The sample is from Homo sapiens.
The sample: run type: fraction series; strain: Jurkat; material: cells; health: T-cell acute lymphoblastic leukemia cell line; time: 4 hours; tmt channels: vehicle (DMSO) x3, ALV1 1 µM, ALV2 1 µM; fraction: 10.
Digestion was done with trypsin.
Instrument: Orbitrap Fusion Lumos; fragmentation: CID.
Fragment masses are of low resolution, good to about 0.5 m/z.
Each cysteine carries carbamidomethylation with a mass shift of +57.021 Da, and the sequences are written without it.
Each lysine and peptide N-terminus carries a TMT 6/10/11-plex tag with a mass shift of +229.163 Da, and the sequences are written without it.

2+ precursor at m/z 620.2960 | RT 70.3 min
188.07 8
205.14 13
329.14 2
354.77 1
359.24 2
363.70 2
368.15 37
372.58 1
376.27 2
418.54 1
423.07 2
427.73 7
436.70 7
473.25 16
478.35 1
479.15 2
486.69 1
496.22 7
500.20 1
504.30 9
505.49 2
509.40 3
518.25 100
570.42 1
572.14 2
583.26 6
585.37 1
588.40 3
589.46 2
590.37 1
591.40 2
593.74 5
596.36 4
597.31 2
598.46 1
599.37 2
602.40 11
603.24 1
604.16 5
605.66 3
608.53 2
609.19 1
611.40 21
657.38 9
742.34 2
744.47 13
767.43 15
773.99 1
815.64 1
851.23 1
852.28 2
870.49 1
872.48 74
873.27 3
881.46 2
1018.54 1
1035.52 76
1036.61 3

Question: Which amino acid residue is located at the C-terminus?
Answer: Tryptophan [W].

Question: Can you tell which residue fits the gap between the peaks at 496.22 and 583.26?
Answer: The spacing comes out at 87.04. That corresponds to serine (S), residue mass 87.03.

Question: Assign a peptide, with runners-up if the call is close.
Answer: ENPSSQYW (confidence 0.99)

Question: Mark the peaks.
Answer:
y1-NH3: 188.07
y1: 205.14
b1: 359.24
y2: 368.15
b2: 473.25
y3-NH3: 479.15
y3: 496.22
y4: 583.26
precursor-H2O++: 611.40
b4: 657.38
b5: 744.47
y6: 767.43
b6: 872.48
b7: 1035.52
b7 isotope: 1036.61